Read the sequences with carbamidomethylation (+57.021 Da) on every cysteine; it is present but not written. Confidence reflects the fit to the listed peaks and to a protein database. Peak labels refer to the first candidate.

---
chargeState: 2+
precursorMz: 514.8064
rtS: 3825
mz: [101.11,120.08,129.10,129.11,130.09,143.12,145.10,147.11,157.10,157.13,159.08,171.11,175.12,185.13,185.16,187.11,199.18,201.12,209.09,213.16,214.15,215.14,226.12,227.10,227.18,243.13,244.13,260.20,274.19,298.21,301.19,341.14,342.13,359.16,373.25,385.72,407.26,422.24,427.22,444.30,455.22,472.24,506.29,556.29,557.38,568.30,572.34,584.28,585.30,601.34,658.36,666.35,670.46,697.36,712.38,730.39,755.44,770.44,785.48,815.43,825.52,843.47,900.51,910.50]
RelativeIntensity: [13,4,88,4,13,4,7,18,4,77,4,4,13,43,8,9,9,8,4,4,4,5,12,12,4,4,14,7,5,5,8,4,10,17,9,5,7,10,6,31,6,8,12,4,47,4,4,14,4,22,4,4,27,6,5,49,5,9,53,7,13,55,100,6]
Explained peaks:
m/z 101.11: a1
m/z 129.11: immonium R
m/z 143.12: internal AV-CO
m/z 171.11: internal AV
m/z 175.12: y1
m/z 199.18: internal IL-CO
m/z 226.12: b2-H2O
m/z 227.10: b2-NH3
m/z 227.18: internal IL
m/z 244.13: b2
m/z 274.19: y2
m/z 341.14: b3-H2O
m/z 342.13: b3-NH3
m/z 359.16: b3
m/z 373.25: y3
m/z 472.24: b4
m/z 506.29: precursor-NH3²⁺
m/z 557.38: y5
m/z 670.46: y6
m/z 785.48: y7
m/z 900.51: y8
Suggested sequence: KDDILAVVR - 99%
Elemental formula: C45H81N13O14 | Bond coverage: 7 of 8 | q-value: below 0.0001 | Order not shown by the fragments: L5-A6
Likely also present: ALIEGHFLK [z=2] - y1 147.11, b2 185.13, y2 260.20, b3 298.21, y3 407.26, y5 601.34, y6 730.39, y7 843.47

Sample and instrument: Proteins were proteolysed with trypsin. Spectra were recorded on Orbitrap Exploris 480 using HCD fragmentation.